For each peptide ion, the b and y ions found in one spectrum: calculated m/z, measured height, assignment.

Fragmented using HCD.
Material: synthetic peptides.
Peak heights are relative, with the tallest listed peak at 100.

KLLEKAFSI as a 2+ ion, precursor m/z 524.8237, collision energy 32
<peaks>
    132.102:32 = y1
    219.134:94 = y2
    242.186:29 = b2
    355.270:19 = b3
    366.202:10 = y3
    415.760:10 = b7++
    459.276:13 = b8++
    484.313:29 = b4
    565.334:48 = y5
    612.408:16 = b5
    683.445:19 = b6
    694.377:45 = y6
    807.461:100 = y7
    830.513:26 = b7
    917.545:13 = b8
    920.545:45 = y8
</peaks>

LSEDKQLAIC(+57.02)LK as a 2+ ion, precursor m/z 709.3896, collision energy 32
<peaks>
    147.113:39 = y1
    201.123:27 = b2
    260.197:37 = y2
    330.166:2 = b3
    420.228:100 = y3
    443.237:6 = b8++
    445.193:20 = b4
    487.297:20 = y8++
    499.779:2 = b9++
    533.312:41 = y4
    544.810:24 = y9++
    573.288:12 = b5
    604.349:69 = y5
    609.332:18 = y10++
    652.848:80 = y11++
    701.346:33 = b6
    717.433:71 = y6
    814.430:20 = b7
    845.491:65 = y7
    885.468:37 = b8
    973.586:29 = y8
    998.552:29 = b9
    1088.613:27 = y9
    1158.582:16 = b10
    1217.656:20 = y10
    1271.666:6 = b11
    1304.688:14 = y11
</peaks>

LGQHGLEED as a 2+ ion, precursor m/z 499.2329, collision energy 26
<peaks>
    134.045:50 = y1
    171.113:8 = b2
    263.087:21 = y2
    299.171:2 = b3
    303.672:2 = b6++
    368.193:19 = b7++
    392.130:5 = y3
    432.714:48 = b8++
    436.230:12 = b4
    493.252:14 = b5
    562.235:1 = y5
    606.336:43 = b6
    699.294:4 = y6
    735.378:100 = b7
    827.353:3 = y7
    864.421:41 = b8
    884.374:20 = y8
</peaks>

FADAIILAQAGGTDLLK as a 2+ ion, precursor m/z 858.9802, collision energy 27
<peaks>
    147.113:7 = y1
    219.113:7 = b2
    260.197:6 = y2
    334.140:31 = b3
    373.281:5 = y3
    405.177:54 = b4
    488.308:5 = y4
    518.261:56 = b5
    631.345:45 = b6
    646.377:12 = y6
    703.398:48 = y7
    744.429:14 = b7
    774.436:43 = y8
    815.466:10 = b8
    902.494:38 = y9
    943.525:5 = b9
    973.531:96 = y10
    1014.562:6 = b10
    1071.583:1 = b11
    1086.615:97 = y11
    1199.699:100 = y12
    1312.783:18 = y13
    1383.821:3 = y14
    1498.848:3 = y15
</peaks>

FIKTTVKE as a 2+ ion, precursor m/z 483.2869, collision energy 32
<peaks>
    148.060:74 = y1
    261.160:12 = b2
    276.155:44 = y2
    353.211:24 = y6++
    375.224:7 = y3
    389.255:1 = b3
    409.753:24 = y7++
    476.271:10 = y4
    490.302:4 = b4
    577.319:38 = y5
    591.350:7 = b5
    690.419:15 = b6
    705.414:100 = y6
    818.498:18 = y7
</peaks>

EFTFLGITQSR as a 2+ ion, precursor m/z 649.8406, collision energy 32
<peaks>
    175.119:3 = y1
    262.151:3 = y2
    277.118:9 = b2
    378.166:8 = b3
    390.210:5 = y3
    491.257:23 = y4
    525.234:1 = b4
    604.341:11 = y5
    661.363:100 = y6
    774.447:44 = y7
    921.515:23 = y8
    1022.563:22 = y9
</peaks>

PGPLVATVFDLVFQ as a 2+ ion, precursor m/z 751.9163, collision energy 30
<peaks>
    147.076:65 = y1
    294.145:100 = y2
    365.218:11 = b4
    393.213:2 = y3
    464.287:24 = b5
    535.324:21 = b6
    636.372:8 = b7
    735.440:9 = b8
    882.508:7 = b9
    997.535:29 = b10
    1110.619:23 = b11
    1209.688:15 = b12
    1356.756:2 = b13
</peaks>

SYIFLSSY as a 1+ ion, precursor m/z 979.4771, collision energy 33
<peaks>
    182.081:8 = y1
    251.103:77 = b2
    269.113:13 = y2
    356.145:8 = y3
    364.187:100 = b3
    469.229:2 = y4
    511.255:25 = b4
    616.298:2 = y5
    624.339:6 = b5
    711.371:2 = b6
</peaks>

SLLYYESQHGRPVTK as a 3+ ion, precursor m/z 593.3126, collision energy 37
<peaks>
    147.113:11 = y1
    201.123:100 = b2
    248.160:21 = y2
    314.207:22 = b3
    397.735:14 = y7++
    444.282:24 = y4
    461.764:2 = y8++
    477.271:1 = b4
    505.281:34 = y9++
    569.802:29 = y10++
    600.383:8 = y5
    651.333:95 = y11++
    657.404:62 = y6
    732.865:77 = y12++
    789.407:42 = y13++
    794.463:67 = y7
    922.522:16 = y8
    1009.554:48 = y9
    1138.596:30 = y10
    1301.660:18 = y11
</peaks>

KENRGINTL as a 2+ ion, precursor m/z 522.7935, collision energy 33
<peaks>
    132.102:17 = y1
    233.150:47 = y2
    258.145:4 = b2
    293.159:1 = b5++
    347.193:5 = y3
    349.701:12 = b6++
    406.722:51 = b7++
    457.246:59 = b8++
    528.289:8 = b4
    585.310:7 = b5
    673.399:6 = y6
    698.394:40 = b6
    787.442:65 = y7
    812.437:59 = b7
    913.485:10 = b8
    916.485:100 = y8
</peaks>

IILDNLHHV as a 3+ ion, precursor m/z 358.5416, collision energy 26
<peaks>
    118.086:15 = y1
    227.175:23 = b2
    255.145:44 = y2
    310.169:9 = y5++
    367.683:19 = y6++
    392.204:40 = y3
    424.225:50 = y7++
    480.767:8 = y8++
    505.288:9 = y4
    619.331:35 = y5
    734.358:100 = y6
    847.442:34 = y7
</peaks>

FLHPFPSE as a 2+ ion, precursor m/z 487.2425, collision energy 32
<peaks>
    148.060:54 = y1
    235.092:23 = y2
    321.674:5 = b5++
    332.145:31 = y3
    398.219:100 = b3
    479.214:3 = y4
    495.271:13 = b4
    576.266:2 = y5
    642.340:67 = b5
    739.393:4 = b6
    826.425:8 = b7
</peaks>